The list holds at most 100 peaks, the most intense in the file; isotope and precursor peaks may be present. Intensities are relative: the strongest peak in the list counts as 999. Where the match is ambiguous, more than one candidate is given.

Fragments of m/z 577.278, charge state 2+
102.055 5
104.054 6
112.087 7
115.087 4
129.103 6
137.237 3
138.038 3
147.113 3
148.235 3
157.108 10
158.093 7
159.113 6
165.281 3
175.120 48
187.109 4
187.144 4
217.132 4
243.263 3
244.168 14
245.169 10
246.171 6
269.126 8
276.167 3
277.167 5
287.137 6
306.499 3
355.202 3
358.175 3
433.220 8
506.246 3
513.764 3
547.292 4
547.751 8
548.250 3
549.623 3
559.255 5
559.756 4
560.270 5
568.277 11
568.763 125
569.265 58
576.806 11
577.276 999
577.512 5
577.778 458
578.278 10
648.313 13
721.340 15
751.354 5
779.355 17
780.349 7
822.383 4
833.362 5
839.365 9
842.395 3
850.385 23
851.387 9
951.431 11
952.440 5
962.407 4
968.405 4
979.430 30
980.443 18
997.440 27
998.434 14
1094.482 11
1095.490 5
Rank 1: RFESQMAER - 0.99
Mods: none
Monoisotopic mass: 1152.5346 Da
Explained intensity: 89%
Bond coverage: 6 of 8
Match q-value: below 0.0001
Stretches of unproven order: F2-E3, S4-Q5
Annotated peaks: 102.055 imm. E | 104.054 imm. M | 112.087 imm. R-17 | 157.108 y1-18 | 158.093 y1-17 | 175.120 y1 | 287.137 y2-17 | 358.175 y3-17 | 433.220 b3 | 506.246 y4 | 568.277 precursor-18(2+) | 568.763 precursor-17(2+) | 569.265 precursor-17(2+) iso1 | 577.276 precursor(2+) | 577.778 precursor(2+) iso1 | 578.278 precursor(2+) iso2 | 648.313 b5 | 721.340 y6 | 751.354 a6 | 779.355 b6 | 833.362 b7-17 | 850.385 b7 | 851.387 b7 iso1 | 962.407 b8-17 | 979.430 b8 | 997.440 y8

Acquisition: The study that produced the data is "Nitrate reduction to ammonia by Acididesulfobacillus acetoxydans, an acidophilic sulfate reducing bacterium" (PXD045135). Sample source (organism): Acididesulfobacillus acetoxydans. The sample: strain: DSM 29876; material: cells; medium: anoxic basal medium with glycerol and yeast extract; time: mid-exponential phase; treatment: sulfate as electron acceptor (20 mM sulfate). Cleaved with trypsin. Instrument used: Orbitrap Exploris 480. Fragmentation used: HCD.